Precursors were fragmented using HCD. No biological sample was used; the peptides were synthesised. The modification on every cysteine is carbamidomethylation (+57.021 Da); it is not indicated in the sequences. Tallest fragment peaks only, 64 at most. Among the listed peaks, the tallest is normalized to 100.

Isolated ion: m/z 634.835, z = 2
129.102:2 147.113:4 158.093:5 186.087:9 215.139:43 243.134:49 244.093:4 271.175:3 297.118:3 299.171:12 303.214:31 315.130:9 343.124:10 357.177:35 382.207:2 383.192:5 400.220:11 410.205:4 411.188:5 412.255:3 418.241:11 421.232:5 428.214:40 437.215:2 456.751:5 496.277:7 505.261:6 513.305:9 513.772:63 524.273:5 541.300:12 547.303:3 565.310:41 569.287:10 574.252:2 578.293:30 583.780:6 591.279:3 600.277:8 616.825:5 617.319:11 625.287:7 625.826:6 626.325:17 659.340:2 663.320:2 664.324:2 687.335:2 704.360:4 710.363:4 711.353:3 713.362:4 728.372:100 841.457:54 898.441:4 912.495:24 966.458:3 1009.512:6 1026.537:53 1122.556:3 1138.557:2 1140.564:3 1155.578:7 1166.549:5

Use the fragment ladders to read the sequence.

For the precursor at m/z 634.835 in charge state 2+, the neutral mass is 1267.655 Da.

Start at 19.018 (water plus a proton) and follow the y series from the C-terminus:
y1 147.113: +128.095 = K
y2 303.214: +156.101 = R
y3 418.241: +115.027 = D
y4 565.310: +147.069 = F
y5 728.372: +163.062 = Y
y6 841.457: +113.085 = L/I
y7 912.495: +71.038 = A
y8 1026.537: +114.042 = N
y9 1155.578: +129.041 = E
Interval from the last y ion to the full peptide (MH+): 113.08 = L/I

b ladder, read from the N-terminal end, beginning with a proton (1.007):
b2 243.134: +242.127 = a mass that would fit E + L/I, or K + N
b3 357.177: +114.043 = N
b4 428.214: +71.037 = A
b5 541.300: +113.086 = L/I
b6 704.360: +163.060 = Y
b8 966.458: +262.098 = a mass that would fit D + F, or M + M
b9 1122.556: +156.098 = R
The whole peptide (MH+ - H2O) lies 128.10 above the last b ion, matching K

This spectrum was matched to LENALYFDRK, which has a computed mass of 1267.656 Da. These steps cannot tell L from I.

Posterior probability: 99%
Assigned peaks:
| m/z | ion |
|---|---|
| 129.10 | y1-H2O |
| 147.11 | y1 |
| 158.09 | internal-NA-CO |
| 186.09 | internal-NA |
| 215.14 | a2 |
| 243.13 | b2 |
| 244.09 | internal-EN |
| 297.12 | internal-ENA-H2O |
| 299.17 | internal-NAL |
| 303.21 | y2 |
| 315.13 | internal-ENA |
| 357.18 | b3 |
| 400.22 | a4 |
| 410.21 | b4-H2O |
| 411.19 | b4-NH3 |
| 418.24 | y3 |
| 421.23 | y6++ |
| 428.21 | b4 |
| 456.75 | y7++ |
| 505.26 | y8-NH3++ |
| 513.31 | a5 |
| 513.77 | y8++ |
| 524.27 | b5-NH3 |
| 541.30 | b5 |
| 547.30 | y4-H2O |
| 565.31 | y4 |
| 569.29 | y9-H2O++ |
| 578.29 | y9++ |
| 625.83 | precursor-H2O++ |
| 626.33 | precursor-NH3++ |
| 687.34 | b6-NH3 |
| 704.36 | b6 |
| 710.36 | y5-H2O |
| 711.35 | y5-NH3 |
| 728.37 | y5 |
| 841.46 | y6 |
| 912.50 | y7 |
| 966.46 | b8 |
| 1009.51 | y8-NH3 |
| 1026.54 | y8 |
| 1122.56 | b9 |
| 1138.56 | y9-NH3 |
| 1155.58 | y9 |